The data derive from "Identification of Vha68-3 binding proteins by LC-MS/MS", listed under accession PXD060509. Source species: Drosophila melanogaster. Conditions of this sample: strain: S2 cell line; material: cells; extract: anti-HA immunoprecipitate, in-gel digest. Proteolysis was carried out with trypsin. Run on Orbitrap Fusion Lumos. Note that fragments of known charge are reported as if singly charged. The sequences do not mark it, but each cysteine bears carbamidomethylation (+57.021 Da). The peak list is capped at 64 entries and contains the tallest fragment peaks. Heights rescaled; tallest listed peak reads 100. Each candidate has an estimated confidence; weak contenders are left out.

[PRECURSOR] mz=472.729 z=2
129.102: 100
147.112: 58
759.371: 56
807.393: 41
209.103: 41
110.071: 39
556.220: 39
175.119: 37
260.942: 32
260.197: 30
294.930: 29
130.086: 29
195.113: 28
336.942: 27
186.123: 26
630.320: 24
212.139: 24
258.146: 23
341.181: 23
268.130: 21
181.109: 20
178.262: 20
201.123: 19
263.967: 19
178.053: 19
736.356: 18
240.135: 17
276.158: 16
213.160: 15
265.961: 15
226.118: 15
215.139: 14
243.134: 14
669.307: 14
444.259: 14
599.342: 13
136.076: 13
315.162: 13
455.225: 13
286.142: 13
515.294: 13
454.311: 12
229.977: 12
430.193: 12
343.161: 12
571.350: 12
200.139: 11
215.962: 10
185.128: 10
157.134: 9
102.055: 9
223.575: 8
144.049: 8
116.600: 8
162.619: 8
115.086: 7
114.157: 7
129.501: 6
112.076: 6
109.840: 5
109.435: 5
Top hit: HAMTDIEK (strong, 95%)
Mods: none; Formula: C39H65N11O14S; Calculated mass: 943.4433 Da; Matched intensity: 36%; Bond coverage: 5 of 7; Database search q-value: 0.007; Source protein: Cytokine-like nuclear factor N-PAC (Ndf, Q8T079); Residues: 97-104; Taxon: Drosophila melanogaster; Order not fixed by the main ion series: M3-D5
Peak identities: 129.102 y1-H2O, 147.112 y1, 807.393 y7, 209.103 b2, 110.071 H immonium, 556.220 b5, 130.086 y1-NH3, 258.146 y2-H2O, 181.109 a2, 736.356 y6, 276.158 y2, 669.307 b6, 102.055 E immonium